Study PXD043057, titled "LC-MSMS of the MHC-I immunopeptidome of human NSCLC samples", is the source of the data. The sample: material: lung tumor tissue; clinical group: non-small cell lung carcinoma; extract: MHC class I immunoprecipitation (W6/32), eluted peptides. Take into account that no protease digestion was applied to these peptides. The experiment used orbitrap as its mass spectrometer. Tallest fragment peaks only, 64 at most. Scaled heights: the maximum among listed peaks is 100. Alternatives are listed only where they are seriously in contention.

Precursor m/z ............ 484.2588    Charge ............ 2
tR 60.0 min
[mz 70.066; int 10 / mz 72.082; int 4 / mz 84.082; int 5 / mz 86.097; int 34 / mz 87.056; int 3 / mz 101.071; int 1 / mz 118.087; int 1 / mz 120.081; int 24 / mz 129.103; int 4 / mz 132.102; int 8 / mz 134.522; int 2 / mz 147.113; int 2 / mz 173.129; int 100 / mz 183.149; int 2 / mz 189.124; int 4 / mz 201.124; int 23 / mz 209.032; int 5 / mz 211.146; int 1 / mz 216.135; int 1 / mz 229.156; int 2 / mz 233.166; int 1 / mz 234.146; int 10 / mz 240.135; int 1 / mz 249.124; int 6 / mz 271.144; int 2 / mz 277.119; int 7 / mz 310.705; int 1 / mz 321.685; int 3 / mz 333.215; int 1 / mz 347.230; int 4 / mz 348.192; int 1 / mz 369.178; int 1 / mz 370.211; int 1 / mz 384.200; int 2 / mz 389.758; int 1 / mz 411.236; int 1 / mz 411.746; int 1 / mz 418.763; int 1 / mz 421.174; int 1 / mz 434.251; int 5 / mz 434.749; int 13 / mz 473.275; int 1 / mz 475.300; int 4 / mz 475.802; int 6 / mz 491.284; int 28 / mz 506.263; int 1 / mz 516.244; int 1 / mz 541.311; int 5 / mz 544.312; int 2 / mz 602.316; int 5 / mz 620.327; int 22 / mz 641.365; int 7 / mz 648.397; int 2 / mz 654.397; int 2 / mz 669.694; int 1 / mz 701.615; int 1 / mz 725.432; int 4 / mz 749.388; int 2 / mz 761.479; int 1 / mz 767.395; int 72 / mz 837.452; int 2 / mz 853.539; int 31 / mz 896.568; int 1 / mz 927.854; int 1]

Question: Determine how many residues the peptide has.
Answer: 9 residues long.

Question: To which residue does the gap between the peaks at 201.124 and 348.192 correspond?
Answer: They sit 147.068 apart, and that matches phenylalanine (F) (residue mass 147.068).

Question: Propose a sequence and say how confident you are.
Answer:
#1 SLFEGSLSK 0.99

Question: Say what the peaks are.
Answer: imm K-17 at 84.08 | imm L/I at 86.10 | imm F at 120.08 | y1-18 at 129.10 | y1 at 147.11 | a2 at 173.13 | b2 at 201.12 | y2-18 at 216.14 | y2 at 234.15 | int FE-28 at 249.12 | int FE at 277.12 | y3 at 347.23 | b3 at 348.19 | y7^2 at 384.20 | int FEGS at 421.17 | y5-18 at 473.28 | y5 at 491.28 | b5-18 at 516.24 | y6-18 at 602.32 | y6 at 620.33 | y7-18 at 749.39 | y7 at 767.40

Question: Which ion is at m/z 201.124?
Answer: m/z 201.124: b2, the first 2 residues (SL), charge 1+.